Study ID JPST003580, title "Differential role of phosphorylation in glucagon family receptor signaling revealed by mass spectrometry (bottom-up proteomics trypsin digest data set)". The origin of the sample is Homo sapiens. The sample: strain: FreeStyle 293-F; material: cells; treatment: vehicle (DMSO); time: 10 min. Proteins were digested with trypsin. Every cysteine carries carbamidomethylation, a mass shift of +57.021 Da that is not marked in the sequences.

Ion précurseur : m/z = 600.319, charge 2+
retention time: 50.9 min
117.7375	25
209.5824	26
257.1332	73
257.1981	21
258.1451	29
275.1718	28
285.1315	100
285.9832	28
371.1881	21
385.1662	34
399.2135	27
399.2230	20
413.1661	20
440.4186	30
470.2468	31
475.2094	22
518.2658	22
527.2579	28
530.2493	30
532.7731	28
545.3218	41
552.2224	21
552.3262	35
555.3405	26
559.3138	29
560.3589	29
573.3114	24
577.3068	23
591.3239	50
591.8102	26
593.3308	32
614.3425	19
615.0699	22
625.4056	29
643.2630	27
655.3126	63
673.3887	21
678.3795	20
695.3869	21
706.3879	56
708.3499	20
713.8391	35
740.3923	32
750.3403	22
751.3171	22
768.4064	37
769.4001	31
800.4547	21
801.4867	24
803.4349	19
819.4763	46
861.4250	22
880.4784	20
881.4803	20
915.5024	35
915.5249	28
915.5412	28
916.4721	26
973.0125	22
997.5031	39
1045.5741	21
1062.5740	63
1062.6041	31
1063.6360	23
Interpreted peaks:
545.3218  y5
673.3887  y6 +Q
915.5024  y8 +LE
1062.5740  y9 +F
285.1315  b2 +HF
527.2579  b4 +LE
655.3126  b5 +Q
768.4064  b6 +L
881.4803  b7 +L
518.2658  b9-H2O 2+
257.1332  a2
591.3239  prec-H2O 2+
591.8102  prec-NH3 2+
371.1881  internal LEQ
399.2230  internal LLDG
First choice: HFLEQLLDGK
ID confidence: high, 98%
Mods: none
Matched intensity: 32%
Backbone bonds with an ion: 6 of 9
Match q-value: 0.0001
Source protein: TATA-binding protein-associated factor 172 (BTAF1, O14981)
Residues: 1242-1251
Measured neutral mass: 1198.623 Da
Order not shown by the fragments: L3-E4, D8-K10